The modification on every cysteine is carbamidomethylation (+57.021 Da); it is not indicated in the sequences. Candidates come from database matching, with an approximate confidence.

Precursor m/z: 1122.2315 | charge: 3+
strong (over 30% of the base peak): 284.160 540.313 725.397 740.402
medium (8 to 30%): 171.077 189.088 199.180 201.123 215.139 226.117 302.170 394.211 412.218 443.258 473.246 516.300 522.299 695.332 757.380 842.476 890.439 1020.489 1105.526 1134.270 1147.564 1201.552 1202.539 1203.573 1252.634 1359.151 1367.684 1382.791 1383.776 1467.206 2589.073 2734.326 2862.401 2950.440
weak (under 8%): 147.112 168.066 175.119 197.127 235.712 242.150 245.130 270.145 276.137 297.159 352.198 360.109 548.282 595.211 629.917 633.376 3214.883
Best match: STLITDGSSPINLFNTAFGLLGLGPDGQPPAQK + a potassium ion in place of a proton (+37.956 Da) (site open)
Chance of being right: 0.40
Neutral mass: 3363.673 Da
Interpreted peaks:
147.112 y1+
171.077 b2-H2O+
189.088 b2+
197.127 int TL-H2O
215.139 int TL
226.117 int QP
284.160 b3-H2O+
302.170 b3+
412.218 int SPIN
443.258 y4+
516.300 b5+
540.313 y5+
725.397 y7+
757.380 b8-H2O+
1202.539 y12+
1359.151 y27-NH3++
1367.684 y27++
1467.206 y29-NH3++
2734.326 y27+
2950.440 y29+

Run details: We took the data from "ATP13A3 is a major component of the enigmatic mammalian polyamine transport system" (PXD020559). Species: Cricetulus griseus. Sample conditions: strain: CHO cells; material: cells; extract: membrane fraction. Digested with trypsin. Spectra from Q Exactive HF. Where isotope peaks gave a fragment's charge, it was converted to its singly charged m/z.